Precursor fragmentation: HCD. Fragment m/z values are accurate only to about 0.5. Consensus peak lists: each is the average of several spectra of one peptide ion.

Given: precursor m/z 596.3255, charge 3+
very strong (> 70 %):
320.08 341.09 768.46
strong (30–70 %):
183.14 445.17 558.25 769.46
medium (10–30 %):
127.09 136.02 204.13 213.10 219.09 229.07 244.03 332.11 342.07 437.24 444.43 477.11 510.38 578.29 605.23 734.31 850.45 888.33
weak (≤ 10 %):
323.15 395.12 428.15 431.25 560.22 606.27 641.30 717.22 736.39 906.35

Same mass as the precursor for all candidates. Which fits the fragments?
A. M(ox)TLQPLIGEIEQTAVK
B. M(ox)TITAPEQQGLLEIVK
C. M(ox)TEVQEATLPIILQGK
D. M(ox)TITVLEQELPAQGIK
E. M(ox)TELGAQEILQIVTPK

Final answer: C, M(ox)TEVQEATLPIILQGK.

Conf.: confident
Assigned peaks: 204.13 (y2) | 332.11 (y3) | 428.15 (y4-NH3) | 445.17 (y4) | 477.11 (b4) | 510.38 (b9 2+) | 558.25 (y5) | 605.23 (b5) | 606.27 (b5 M+1) | 717.22 (b6-NH3) | 734.31 (b6) | 768.46 (y7) | 769.46 (y7 M+1) | 888.33 (b8-H2O) | 906.35 (b8)